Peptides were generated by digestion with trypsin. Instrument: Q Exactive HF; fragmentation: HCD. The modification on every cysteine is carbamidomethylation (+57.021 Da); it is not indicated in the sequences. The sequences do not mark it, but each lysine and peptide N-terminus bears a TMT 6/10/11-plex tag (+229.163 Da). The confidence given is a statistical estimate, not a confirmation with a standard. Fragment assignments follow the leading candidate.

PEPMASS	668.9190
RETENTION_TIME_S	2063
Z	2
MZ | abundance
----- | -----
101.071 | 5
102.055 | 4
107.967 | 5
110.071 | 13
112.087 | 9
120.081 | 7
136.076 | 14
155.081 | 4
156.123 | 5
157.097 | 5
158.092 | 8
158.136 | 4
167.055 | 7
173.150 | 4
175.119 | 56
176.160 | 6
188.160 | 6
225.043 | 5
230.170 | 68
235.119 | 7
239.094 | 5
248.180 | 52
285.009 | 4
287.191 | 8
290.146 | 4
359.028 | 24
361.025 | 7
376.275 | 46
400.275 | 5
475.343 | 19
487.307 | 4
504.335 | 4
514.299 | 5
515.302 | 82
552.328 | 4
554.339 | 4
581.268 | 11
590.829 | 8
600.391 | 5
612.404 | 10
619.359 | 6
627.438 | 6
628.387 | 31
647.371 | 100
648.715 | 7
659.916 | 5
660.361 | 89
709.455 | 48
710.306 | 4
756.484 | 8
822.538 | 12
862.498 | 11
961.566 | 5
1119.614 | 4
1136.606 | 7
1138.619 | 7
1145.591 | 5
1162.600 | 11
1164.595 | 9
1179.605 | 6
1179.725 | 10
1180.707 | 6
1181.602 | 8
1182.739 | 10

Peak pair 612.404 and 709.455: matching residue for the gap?
That is a gap of 97.051, so it matches proline (P) (residue mass 97.053).

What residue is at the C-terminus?
K (lysine).

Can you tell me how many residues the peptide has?
It has 8 residues.

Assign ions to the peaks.
110.071 H immonium; 230.170 tag ion; 287.191 b1; 376.275 y1; 400.275 b2; 475.343 y2; 487.307 a3; 515.302 b3; 600.391 a4; 612.404 y3; 628.387 b4; 659.916 prec-H2O++; 709.455 y4; 822.538 y5; 862.498 b6; 961.566 b7

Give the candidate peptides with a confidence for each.
- GLDIPHVK - 0.99